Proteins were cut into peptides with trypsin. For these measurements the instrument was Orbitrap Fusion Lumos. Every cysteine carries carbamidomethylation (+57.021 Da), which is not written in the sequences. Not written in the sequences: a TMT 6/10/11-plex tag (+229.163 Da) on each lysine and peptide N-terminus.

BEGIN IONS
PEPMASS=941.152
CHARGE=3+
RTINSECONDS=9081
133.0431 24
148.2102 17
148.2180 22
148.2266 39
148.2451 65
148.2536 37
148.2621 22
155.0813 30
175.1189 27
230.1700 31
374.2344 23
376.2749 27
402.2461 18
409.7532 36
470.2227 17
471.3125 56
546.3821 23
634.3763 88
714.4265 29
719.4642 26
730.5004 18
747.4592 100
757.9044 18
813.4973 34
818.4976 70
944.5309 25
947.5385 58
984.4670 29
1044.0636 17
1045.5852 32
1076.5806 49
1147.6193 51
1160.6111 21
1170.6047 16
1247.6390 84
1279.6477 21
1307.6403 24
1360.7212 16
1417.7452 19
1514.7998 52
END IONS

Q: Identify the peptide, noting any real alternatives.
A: {"GAIYLAEEACPGISDTMVAQLVQR": "confident"}

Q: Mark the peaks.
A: 133.04 [imm. C(cam)] | 155.08 [internal PG] | 175.12 [y1] | 230.17 [intact tag] | 402.25 [y3] | 470.22 [internal PGISD] | 471.31 [b3] | 634.38 [b4] | 714.43 [y6] | 719.46 [a5] | 747.46 [b5] | 757.90 [y14^2] | 813.50 [y7] | 818.50 [b6] | 944.53 [y8] | 947.54 [b7] | 1045.59 [y9] | 1076.58 [b8] | 1147.62 [b9] | 1160.61 [y10] | 1247.64 [y11] | 1279.65 [a10] | 1307.64 [b10] | 1360.72 [y12] | 1417.75 [y13] | 1514.80 [y14]

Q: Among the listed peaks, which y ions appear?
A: y1, y3, y6, y7, y8, y9, y10, y11, y12, y13 and y14.

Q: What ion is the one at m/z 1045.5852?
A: The signal at m/z 1045.5852 corresponds to y9, namely the last 9 residues (TMVAQLVQR), charge 1+.

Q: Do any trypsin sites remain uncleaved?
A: Missed cleavages: none.